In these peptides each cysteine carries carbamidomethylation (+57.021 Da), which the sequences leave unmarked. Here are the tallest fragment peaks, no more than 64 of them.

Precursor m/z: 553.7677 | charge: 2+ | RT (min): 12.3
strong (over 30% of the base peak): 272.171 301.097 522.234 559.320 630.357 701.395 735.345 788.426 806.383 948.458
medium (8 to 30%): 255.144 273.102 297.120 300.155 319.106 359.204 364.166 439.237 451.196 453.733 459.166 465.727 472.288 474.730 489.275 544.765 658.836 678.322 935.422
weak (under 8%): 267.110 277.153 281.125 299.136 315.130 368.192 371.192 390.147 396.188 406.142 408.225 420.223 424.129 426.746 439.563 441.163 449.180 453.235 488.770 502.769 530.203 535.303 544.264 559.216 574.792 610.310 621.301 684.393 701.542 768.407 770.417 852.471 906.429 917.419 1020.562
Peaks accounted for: 630.357 is y6 | 788.426 is y8 | 559.320 is y5 | 701.395 is y7 | 301.097 is b3-H2O | 272.171 is y2 | 948.458 is y9 | 359.204 is y3 | 544.765 is prec-H2O 2+ | 474.730 is y9 2+ | 319.106 is b3 | 472.288 is y4 | 465.727 is y9-H2O 2+ | 255.144 is y2-NH3 | 459.166 is b5-H2O | 770.417 is y8-H2O | 530.203 is b6-H2O | 390.147 is internal CSAA | 406.142 is b4
Rank 1: GTCSAASLSPR (firm)
Molecular formula: C43H75N15O17S
Calculated mass: 1105.5186 Da
Intensity explained: 58%
Bonds covered: 8 of 10
Taxon: Myxococcus xanthus
Precursor neutral mass: 1105.521 Da
Residues the ladder does not order: G1-T2, P10-R11

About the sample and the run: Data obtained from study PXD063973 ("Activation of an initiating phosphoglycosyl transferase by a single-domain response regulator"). Sample organism: Myxococcus xanthus DK 1622. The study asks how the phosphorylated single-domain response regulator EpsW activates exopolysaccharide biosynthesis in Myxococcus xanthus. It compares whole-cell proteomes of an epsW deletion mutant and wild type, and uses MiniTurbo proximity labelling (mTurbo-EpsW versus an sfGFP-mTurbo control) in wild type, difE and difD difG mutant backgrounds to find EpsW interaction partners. Experimental condition: strain: DK1622 background; material: cells. Protein cleavage by trypsin. Instrument: Orbitrap Exploris 480; fragmentation: HCD.